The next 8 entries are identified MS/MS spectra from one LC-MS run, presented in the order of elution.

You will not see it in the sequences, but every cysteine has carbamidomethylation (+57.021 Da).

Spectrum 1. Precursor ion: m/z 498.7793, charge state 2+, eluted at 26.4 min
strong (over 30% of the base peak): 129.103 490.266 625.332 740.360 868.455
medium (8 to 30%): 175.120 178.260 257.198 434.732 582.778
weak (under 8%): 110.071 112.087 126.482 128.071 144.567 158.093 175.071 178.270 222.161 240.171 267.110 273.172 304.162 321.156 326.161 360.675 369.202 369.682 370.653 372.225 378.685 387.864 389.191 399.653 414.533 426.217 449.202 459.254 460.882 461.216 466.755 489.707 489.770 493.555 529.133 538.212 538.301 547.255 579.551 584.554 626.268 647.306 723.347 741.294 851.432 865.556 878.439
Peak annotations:
- y1, 175.120
- y4, 538.301
- y5, 625.332
- y6, 740.360
- y7, 868.455
- y7^2, 434.732
- b2, 257.198
- b3, 372.225
- b4, 459.254
- y1-NH3, 158.093
- y2-NH3, 321.156
- y5-H2O^2, 304.162
- y7-NH3, 851.432
- y7-NH3^2, 426.217
- b2-NH3, 240.171
- precursor-H2O^2, 489.770
- precursor-NH3^2, 490.266
- R-NH3 immonium, 112.087
Putative IDs:
- KKDSTVYR | 99%
Precursor error: +4.1 ppm | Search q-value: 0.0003

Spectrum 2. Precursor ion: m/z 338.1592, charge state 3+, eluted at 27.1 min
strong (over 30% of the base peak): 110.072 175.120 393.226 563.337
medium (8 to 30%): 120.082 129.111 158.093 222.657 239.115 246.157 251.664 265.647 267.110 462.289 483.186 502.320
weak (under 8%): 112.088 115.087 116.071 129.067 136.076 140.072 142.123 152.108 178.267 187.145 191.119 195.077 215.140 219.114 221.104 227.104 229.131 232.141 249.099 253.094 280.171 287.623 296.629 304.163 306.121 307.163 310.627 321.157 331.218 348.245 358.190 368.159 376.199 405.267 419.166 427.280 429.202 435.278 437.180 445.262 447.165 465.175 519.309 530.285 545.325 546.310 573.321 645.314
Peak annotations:
- y1, 175.120
- y2, 246.157
- y3, 393.226
- y4, 530.285
- y4^2, 265.647
- y5, 645.314
- b2, 267.110
- b3, 368.159
- b4, 483.186
- b5^2, 310.627
- y1-NH3, 158.093
- y2-NH3, 229.131
- y3-NH3, 376.199
- y7-H2O^2, 429.202
- b2-H2O, 249.099
- b4-H2O, 465.175
- a2, 239.115
- FA-CO internal, 191.119
- FA internal, 219.114
- DH internal, 253.094
- H immonium, 110.072
- R-NH3 immonium, 112.088
- F immonium, 120.082
Putative IDs:
- HETDHFAR | 99%
Precursor error: +3.5 ppm | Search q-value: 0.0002

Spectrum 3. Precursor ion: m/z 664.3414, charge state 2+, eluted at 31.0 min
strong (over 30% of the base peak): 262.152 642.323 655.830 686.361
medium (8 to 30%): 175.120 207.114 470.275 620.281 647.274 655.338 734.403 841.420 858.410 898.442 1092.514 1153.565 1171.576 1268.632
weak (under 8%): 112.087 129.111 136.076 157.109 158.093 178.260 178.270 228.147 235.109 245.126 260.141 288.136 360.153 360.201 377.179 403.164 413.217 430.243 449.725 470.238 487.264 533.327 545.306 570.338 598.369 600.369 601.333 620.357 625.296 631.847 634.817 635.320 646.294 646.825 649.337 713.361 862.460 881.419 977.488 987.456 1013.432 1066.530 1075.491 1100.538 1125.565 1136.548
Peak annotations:
- y1, 175.120
- y2, 262.152
- y4, 430.243
- y5, 487.264
- y7, 686.361
- y9, 858.410
- y10, 987.456
- y11, 1100.538
- y12, 1171.576
- b2, 228.147
- b4, 470.275
- b6, 642.323
- b7, 713.361
- b8, 841.420
- b9, 898.442
- b9^2, 449.725
- b11, 1066.530
- b12, 1153.565
- y1-H2O, 157.109
- y1-NH3, 158.093
- y2-NH3, 245.126
- y4-NH3, 413.217
- y5-NH3, 470.238
- b6-NH3, 625.296
- b9-NH3, 881.419
- b10-H2O, 977.488
- b12-NH3, 1136.548
- a12, 1125.565
- precursor-H2O^2, 655.338
- precursor-NH3^2, 655.830
- R-NH3 immonium, 112.087
Putative IDs:
- RALEGDAQGPASR | 99%
Precursor error: +3.2 ppm | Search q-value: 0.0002

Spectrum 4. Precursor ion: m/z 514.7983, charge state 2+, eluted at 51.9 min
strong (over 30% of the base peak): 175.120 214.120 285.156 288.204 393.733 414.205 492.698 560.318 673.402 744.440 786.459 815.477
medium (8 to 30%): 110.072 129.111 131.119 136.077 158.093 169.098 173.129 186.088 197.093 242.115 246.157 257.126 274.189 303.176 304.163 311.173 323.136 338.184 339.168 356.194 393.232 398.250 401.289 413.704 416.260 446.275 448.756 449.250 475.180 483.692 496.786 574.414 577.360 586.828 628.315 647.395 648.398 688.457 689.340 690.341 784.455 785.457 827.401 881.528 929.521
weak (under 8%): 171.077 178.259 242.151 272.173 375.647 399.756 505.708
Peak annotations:
- y1, 175.120
- y2, 274.189
- y4, 446.275
- y5, 560.318
- y6, 673.402
- y7, 744.440
- y8, 815.477
- y9, 929.521
- b2, 214.120
- b3, 285.156
- b4, 356.194
- y1-NH3, 158.093
- b2-NH3, 197.093
- b4-H2O, 338.184
- b4-NH3, 339.168
- NA internal, 186.088
- NAA internal, 257.126
Putative IDs:
- VNAAINATVR | 99%
Precursor error: +4.5 ppm | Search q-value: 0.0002

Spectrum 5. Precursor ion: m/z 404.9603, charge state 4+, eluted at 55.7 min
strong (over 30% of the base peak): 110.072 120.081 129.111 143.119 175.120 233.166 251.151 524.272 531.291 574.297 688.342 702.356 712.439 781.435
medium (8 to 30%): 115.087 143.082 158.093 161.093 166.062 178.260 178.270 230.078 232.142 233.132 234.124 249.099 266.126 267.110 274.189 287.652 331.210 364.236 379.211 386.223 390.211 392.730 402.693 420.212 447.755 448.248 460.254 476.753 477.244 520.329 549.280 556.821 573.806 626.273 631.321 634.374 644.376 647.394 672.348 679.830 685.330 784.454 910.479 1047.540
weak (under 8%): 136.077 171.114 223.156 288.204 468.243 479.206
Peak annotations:
- y1, 175.120
- y2, 232.142
- y3, 331.210
- y4, 460.254
- y5, 531.291
- y6, 644.376
- y7, 781.435
- y8, 910.479
- y9, 1047.540
- y9^2, 524.272
- y10^2, 573.806
- y11^2, 631.321
- y12^2, 688.342
- b2, 143.082
- y1-NH3, 158.093
- y12-NH3^2, 679.830
- a2, 115.087
- H immonium, 110.072
Putative IDs:
- AAVNDVHEHLAEVGR | 99%
Precursor error: +3.4 ppm | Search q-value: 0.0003

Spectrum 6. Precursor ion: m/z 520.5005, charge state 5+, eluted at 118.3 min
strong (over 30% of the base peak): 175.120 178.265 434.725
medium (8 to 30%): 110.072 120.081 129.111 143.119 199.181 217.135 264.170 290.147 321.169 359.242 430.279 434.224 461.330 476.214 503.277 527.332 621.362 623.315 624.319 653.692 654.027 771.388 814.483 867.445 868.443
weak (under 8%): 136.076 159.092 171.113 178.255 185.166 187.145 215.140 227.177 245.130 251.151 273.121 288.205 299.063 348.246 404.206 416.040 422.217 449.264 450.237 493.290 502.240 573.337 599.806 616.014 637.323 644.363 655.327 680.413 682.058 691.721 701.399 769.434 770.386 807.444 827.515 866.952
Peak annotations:
- y1, 175.120
- y2, 288.205
- y3, 359.242
- y4, 430.279
- y5, 527.332
- y5^2, 264.170
- b2, 227.177
- b15^2, 769.434
- b19^3, 653.692
- a2, 199.181
- HLGN internal, 422.217
- H immonium, 110.072
- b19^3 M+1, 654.027
Putative IDs:
- LILHSAEGQGHAPLLHLGNIPAAIR | 90%
Precursor error: +4.1 ppm | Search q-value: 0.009

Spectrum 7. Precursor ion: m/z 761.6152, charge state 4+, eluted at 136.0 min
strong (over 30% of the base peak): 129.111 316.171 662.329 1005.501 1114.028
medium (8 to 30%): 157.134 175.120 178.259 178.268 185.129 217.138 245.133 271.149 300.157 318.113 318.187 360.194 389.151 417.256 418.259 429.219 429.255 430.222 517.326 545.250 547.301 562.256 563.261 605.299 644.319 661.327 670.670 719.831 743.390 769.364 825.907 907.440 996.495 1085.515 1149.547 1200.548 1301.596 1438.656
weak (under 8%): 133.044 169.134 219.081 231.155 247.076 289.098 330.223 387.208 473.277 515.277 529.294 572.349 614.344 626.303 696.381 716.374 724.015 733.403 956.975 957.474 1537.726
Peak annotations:
- y1, 175.120
- y6, 696.381
- y10, 1200.548
- y11, 1301.596
- y12, 1438.656
- y12^2, 719.831
- y13, 1537.726
- y13^2, 769.364
- y14^2, 825.907
- y15^2, 907.440
- y15^3, 605.299
- y16^2, 956.975
- y17^2, 1005.501
- y17^3, 670.670
- y18^2, 1085.515
- y18^3, 724.015
- y19^2, 1114.028
- y20^2, 1149.547
- b2, 185.129
- b3, 316.171
- b4, 429.255
- y17-H2O^2, 996.495
- a2, 157.134
- IM-CO internal, 217.138
- DM-CO internal, 219.081
- IM internal, 245.133
- DM internal, 247.076
- AGC internal, 289.098
- IAD internal, 300.157
- ADM internal, 318.113
- PVY internal, 360.194
- ADMA internal, 389.151
- PVYI internal, 473.277
- PVYIV internal, 572.349
- C(cam) immonium, 133.044
- y16^2 M+1, 957.474
Putative IDs:
- AIMIADMAGCPVYIVHTSCEQAHEAIR | 99%
Precursor error: +4.4 ppm | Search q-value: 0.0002

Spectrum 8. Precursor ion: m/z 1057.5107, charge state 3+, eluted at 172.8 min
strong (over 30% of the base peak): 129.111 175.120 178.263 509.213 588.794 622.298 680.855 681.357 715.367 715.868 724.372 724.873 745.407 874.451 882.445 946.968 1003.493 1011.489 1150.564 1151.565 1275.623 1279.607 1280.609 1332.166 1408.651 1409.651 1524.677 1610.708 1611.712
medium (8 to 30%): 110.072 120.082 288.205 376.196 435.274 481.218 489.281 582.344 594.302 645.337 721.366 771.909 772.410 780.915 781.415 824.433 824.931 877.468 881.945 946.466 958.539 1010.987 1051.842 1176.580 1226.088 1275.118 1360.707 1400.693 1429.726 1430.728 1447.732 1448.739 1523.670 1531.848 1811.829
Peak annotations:
- y1, 175.120
- y2, 288.205
- y3, 435.274
- y4, 582.344
- y5, 745.407
- y6, 874.451
- y7, 1003.493
- y8, 1150.564
- y9, 1279.607
- y10, 1408.651
- y11, 1523.670
- y12, 1610.708
- y21^2, 1275.118
- b6, 509.213
- b7, 622.298
- b8, 721.366
- b9, 877.468
- b12, 1176.580
- b12^2, 588.794
- b13^2, 645.337
- b14, 1360.707
- b14^2, 680.855
- b15, 1447.732
- b15^2, 724.372
- b16^2, 780.915
- b17^2, 824.433
- b18^2, 881.945
- b19^2, 946.466
- b20^2, 1010.987
- b15-H2O, 1429.726
- b15-H2O^2, 715.367
- b16-H2O^2, 771.909
- a6, 481.218
- a7, 594.302
- precursor-NH3^3, 1051.842
- H immonium, 110.072
- F immonium, 120.082
- b14^2 M+1, 681.357
- b15-H2O^2 M+1, 715.868
- b15^2 M+1, 724.873
- b16-H2O^2 M+1, 772.410
- b16^2 M+1, 781.415
- b17^2 M+1, 824.931
- b19^2 M+1, 946.968
- y8 M+1, 1151.565
- y9 M+1, 1280.609
- y10 M+1, 1409.651
- b15-H2O M+1, 1430.728
- b15 M+1, 1448.739
- y11 M+1, 1524.677
- y12 M+1, 1611.712
Putative IDs:
- GAGDAHIVRPSDIASISDEEFEEYFFLR | 99%
Precursor error: +3.5 ppm | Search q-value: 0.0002

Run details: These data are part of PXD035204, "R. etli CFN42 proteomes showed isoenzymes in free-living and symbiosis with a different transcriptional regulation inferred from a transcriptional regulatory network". Source organism: Rhizobium etli CFN 42. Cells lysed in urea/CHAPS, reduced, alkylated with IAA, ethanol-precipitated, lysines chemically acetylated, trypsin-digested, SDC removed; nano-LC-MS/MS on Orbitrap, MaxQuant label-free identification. Recorded for this sample: strain: CFN42; material: bacteroids from root nodules; setting: symbiosis with Phaseolus vulgaris; time: 18 days post-inoculation. The sample was digested using trypsin. The measurements used LTQ as the mass spectrometer and HCD for fragmentation.